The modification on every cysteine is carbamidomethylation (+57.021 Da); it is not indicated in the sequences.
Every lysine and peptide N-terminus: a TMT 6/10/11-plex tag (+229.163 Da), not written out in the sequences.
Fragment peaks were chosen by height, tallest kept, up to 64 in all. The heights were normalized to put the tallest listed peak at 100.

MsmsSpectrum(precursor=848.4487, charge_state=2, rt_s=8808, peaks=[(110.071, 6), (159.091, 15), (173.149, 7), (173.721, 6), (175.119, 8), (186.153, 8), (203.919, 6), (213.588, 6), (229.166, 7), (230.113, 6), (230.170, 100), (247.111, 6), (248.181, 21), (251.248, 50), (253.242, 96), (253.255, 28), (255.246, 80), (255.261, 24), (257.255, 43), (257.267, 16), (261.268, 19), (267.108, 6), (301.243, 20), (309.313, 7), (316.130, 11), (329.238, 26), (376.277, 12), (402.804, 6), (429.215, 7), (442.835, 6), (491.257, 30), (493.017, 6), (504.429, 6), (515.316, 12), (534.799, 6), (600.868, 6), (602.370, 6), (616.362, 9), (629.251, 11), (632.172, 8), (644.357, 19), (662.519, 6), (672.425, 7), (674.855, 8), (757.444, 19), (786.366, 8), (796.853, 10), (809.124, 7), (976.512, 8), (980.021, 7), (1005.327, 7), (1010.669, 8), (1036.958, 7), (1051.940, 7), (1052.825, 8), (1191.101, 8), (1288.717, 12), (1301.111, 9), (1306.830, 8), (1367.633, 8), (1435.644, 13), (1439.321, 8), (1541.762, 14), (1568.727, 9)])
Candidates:
- VWELYIGDTQSR, secure
Molecular formula: C74[13C]4H119N18[15N]O23; Calculated mass: 1694.8831 Da; Matched intensity: 26%; From protein: Glycine N-methyltransferase (A0A3Q2CRK8); Residues: 31-42; Measured neutral mass: 1694.883 Da
Labelled peaks:
m/z 159.09: immonium W
m/z 175.12: y1
m/z 230.17: tag ion
m/z 301.24: a1
m/z 329.24: b1
m/z 491.26: y4
m/z 515.32: b2
m/z 616.36: a3
m/z 644.36: b3
m/z 757.44: b4

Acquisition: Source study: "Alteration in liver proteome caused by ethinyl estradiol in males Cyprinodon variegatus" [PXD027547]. The sample was prepared from Cyprinodon variegatus. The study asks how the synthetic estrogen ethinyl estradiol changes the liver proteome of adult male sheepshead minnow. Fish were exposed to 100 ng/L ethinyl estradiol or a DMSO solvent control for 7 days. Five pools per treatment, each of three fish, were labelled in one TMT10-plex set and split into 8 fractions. The sample: run type: fraction series; material: liver; sex: male; TMT mix: 5 ethinyl estradiol 100 ng/L pools and 5 solvent control (DMSO) pools; time: 7 days exposure. Protease for the digest: trypsin. These spectra were measured on LTQ Orbitrap Elite.